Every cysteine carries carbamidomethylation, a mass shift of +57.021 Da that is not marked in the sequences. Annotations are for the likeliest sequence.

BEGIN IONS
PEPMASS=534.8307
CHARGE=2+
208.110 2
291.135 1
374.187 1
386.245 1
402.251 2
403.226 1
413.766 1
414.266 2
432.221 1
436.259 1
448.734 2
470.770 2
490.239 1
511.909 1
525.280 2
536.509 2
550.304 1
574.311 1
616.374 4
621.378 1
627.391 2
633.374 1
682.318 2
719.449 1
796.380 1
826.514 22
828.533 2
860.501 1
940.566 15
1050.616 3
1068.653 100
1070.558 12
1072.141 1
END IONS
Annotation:
402.251,y3 +NLR
616.374,y4 +K(hib)
826.514,y6 +PL
413.766,y6²⁺
940.566,y7 +N
436.259,b4-NH3
First choice: KNPLK(hib)NLR [90%]
Mods: hydroxyisobutyrylation on K5 | Formula: C47H85N15O13 | Calculated mass: 1067.6451 Da | Share of listed intensity explained: 23% | Cleavages seen: 4 of 7 | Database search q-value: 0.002 | From protein: Large ribosomal subunit protein uL4 (Rpl4, Q9D8E6) | Protein positions: 316-323 | Organism: Mus musculus | Precursor neutral mass: 1067.647 Da

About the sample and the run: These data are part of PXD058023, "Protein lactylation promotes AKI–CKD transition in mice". The specimen is from Mus musculus. The digest was prepared with trypsin. These spectra were measured on timsTOF Pro. Peaks come from MaxQuant's processed lists, in which most multiply charged fragments are given as 1+.